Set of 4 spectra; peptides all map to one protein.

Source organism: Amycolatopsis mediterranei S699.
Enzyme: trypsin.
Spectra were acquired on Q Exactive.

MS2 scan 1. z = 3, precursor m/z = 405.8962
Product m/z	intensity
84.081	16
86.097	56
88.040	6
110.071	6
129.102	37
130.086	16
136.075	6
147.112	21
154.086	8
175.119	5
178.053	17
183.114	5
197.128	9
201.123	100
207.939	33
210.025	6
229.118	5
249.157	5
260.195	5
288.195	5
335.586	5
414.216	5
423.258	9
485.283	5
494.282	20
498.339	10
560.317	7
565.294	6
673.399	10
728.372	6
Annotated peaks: imm K-NH3 84.081, imm L/I 86.097, a1 88.040, imm H 110.071, y1-H2O 129.102, y1-NH3 130.086, imm Y 136.075, y1 147.112, a2 201.123, b2 229.118, y2 260.195, y3 423.258, y8-H2O^2 485.283, y8^2 494.282, y4 560.317, y5 673.399
What it could be:
#1 DLADKLHYIK [99%]

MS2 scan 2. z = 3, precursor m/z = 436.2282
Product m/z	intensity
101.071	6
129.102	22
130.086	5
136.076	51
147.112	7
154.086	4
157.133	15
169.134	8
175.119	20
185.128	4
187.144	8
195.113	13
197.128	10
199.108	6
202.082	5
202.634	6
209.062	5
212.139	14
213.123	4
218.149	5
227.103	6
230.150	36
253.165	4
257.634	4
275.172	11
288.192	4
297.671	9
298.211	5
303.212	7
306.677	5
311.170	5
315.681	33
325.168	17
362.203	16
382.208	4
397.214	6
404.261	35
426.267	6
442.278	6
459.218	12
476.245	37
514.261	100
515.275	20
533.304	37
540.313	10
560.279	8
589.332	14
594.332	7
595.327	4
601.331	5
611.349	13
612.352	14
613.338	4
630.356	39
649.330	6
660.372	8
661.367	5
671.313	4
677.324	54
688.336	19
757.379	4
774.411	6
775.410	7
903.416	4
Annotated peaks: imm Y 136.076, y1 175.119, internal-PE-CO 199.108, y3^2 202.634, internal-TK-H2O 212.139, internal-PE 227.103, internal-TK 230.150, b2-NH3 253.165, b4^2 257.634, y2 303.212, y5-H2O^2 306.677, y5^2 315.681, b3-NH3 382.208, y6^2 397.214, y3 404.261, b4 514.261, y4 533.304, y5 630.356, a5 649.330, b5 677.324, y6-H2O 775.410, b7 903.416
What it could be:
#1 IREDYPETKR [99%]

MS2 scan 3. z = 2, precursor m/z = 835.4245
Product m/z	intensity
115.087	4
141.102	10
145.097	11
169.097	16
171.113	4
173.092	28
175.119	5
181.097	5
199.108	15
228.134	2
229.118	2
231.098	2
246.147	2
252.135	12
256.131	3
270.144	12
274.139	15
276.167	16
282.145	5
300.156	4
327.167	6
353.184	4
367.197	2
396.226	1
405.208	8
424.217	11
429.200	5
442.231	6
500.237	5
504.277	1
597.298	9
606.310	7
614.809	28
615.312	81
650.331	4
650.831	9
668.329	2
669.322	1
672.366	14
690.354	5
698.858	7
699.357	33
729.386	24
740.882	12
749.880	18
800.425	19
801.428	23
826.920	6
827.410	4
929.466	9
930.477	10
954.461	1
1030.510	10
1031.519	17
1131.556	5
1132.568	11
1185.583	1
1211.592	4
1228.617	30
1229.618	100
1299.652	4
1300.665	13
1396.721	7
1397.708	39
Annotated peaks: a2 145.097, b2 173.092, y1 175.119, a3 246.147, internal-ATP-H2O 252.135, b3-H2O 256.131, internal-ATP 270.144, b3 274.139, y2 276.167, internal-PTT-H2O 282.145, internal-PTT 300.156, b4-H2O 353.184, internal-TPAP 367.197, y3 405.208, b5-H2O 424.217, internal-PTTE 429.200, b5 442.231, internal-PTTEA 500.237, y4 504.277, y12^2 614.809, y13^2 650.331, y6 672.366, y14^2 698.858, y7 729.386, y8 800.425, prec-NH3^2 826.920, y9 929.466, y9+i 930.477, y10 1030.510, y11 1131.556, y12-NH3 1211.592, y12 1228.617, y13 1299.652, y14 1396.721
What it could be:
#1 TATPAPTTEAGPAVETR [99%]

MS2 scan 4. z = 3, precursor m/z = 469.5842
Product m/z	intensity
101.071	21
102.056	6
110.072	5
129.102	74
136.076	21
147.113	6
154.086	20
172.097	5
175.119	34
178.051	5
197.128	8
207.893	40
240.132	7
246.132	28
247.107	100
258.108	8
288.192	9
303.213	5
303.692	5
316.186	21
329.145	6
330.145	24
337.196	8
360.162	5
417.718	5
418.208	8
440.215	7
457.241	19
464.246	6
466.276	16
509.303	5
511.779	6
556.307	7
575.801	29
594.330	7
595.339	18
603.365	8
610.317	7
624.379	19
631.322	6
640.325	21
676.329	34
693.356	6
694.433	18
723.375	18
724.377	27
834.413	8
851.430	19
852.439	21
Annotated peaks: imm Q 101.071, imm E 102.056, imm Y 136.076, y1 175.119, b2-H2O 240.132, internal-EGA 258.108, y2 303.213, internal-EGAA 329.145, b5-NH3 440.215, b5 457.241, y3 466.276, b6 556.307, y4 594.330, y5 723.375, y6-NH3 834.413, y6 851.430
What it could be:
#1 KEGAAVQEQYKR [99%]

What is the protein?
Glycosyl transferase (RAM_01175, A0A9R0U5N7).

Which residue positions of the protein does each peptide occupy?
TATPAPTTEAGPAVETR (5-21), DLADKLHYIK (235-244), IREDYPETKR (501-510), KEGAAVQEQYKR (611-622).

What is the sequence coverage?
Of the 639 residues in the protein, the peptides cover 49, or 8%.